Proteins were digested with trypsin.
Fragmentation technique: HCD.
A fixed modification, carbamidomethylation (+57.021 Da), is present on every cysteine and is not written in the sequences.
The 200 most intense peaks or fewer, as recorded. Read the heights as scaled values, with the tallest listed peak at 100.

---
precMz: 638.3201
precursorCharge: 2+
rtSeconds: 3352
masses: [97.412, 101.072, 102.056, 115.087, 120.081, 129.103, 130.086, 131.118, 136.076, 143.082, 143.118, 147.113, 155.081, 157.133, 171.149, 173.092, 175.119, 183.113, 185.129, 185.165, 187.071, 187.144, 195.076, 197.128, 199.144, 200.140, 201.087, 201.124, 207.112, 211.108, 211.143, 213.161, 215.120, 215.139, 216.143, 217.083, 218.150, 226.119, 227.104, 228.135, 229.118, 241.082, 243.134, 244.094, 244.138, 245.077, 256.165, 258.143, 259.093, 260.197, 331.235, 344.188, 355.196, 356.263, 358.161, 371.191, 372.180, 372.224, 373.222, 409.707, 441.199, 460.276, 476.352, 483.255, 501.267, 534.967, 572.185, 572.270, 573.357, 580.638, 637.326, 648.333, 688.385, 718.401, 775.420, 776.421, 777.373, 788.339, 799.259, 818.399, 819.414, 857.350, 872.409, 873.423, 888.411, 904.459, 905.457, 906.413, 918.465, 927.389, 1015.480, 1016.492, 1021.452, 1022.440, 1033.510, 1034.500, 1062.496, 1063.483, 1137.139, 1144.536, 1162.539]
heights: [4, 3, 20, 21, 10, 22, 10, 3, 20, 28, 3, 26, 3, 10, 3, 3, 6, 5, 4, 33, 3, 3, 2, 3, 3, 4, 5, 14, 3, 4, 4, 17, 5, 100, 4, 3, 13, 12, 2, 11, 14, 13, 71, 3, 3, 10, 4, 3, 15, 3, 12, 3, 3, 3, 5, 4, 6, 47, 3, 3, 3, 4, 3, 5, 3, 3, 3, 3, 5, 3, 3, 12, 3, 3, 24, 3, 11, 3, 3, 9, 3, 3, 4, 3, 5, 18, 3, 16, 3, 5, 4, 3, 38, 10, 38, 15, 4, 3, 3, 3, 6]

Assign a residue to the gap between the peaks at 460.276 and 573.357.
Gap: 113.081 | Match: leucine or isoleucine (L/I) | Residue mass: 113.084

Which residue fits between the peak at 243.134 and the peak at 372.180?
gap=129.046; residue=glutamate (E); residue mass=129.043

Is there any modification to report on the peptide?
Yes, it bears deamidation on Q2.

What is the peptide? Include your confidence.
* LQ[Deamidated]EESDLELAK, 99%

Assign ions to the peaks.
102.06,immonium E
129.10,y1-H2O
130.09,y1-NH3
147.11,y1
200.14,y2-H2O
201.12,y2-NH3
215.14,a2
216.14,a2 iso1
218.15,y2
243.13,b2
244.14,b2 iso1
331.24,y3
344.19,a3
358.16,int DLE
372.18,b3
460.28,y4
573.36,y5
688.39,y6
775.42,y7
776.42,y7 iso1
904.46,y8
905.46,y8 iso1
927.39,b8-H2O
1015.48,y9-H2O
1033.51,y9
1144.54,y10-H2O
1162.54,y10

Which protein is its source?
Eukaryotic translation initiation factor 3 subunit J (EIF3J, O75822), residues 123 to 133.